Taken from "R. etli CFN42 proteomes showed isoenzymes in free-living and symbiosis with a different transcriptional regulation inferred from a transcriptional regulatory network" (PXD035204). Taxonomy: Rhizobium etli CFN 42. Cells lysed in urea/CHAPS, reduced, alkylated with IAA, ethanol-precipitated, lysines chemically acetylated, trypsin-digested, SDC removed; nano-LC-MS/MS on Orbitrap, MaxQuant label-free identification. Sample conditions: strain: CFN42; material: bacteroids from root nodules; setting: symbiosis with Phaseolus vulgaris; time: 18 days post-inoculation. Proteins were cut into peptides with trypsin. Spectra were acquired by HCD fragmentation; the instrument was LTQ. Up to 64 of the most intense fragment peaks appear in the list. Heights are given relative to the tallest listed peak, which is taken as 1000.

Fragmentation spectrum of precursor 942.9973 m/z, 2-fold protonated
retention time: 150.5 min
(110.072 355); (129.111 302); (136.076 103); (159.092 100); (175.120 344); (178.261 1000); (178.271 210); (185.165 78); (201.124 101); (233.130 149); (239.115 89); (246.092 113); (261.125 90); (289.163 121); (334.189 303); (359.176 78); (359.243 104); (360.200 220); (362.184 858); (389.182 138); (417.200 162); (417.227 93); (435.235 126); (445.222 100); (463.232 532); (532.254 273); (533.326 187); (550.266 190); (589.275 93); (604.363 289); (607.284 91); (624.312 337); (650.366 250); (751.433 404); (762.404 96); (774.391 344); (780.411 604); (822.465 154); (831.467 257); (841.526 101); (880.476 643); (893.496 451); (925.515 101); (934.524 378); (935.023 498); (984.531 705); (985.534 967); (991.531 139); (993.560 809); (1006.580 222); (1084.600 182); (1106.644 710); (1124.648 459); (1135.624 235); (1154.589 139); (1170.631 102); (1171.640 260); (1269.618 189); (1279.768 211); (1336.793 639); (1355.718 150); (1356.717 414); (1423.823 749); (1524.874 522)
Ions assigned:
Imm-W: 159.092
y1: 175.120
b2: 201.124
b4: 417.200
y7: 774.391
y9: 984.531
y11: 1170.631
y13: 1355.718
Shortlist: {"ISTDIGQSVPIPWTASGR": "90%"}
Modifications: none
Chemical formula: C83H133N23O27
Calculated mass: 1883.9741 Da
Matched intensity: 10%
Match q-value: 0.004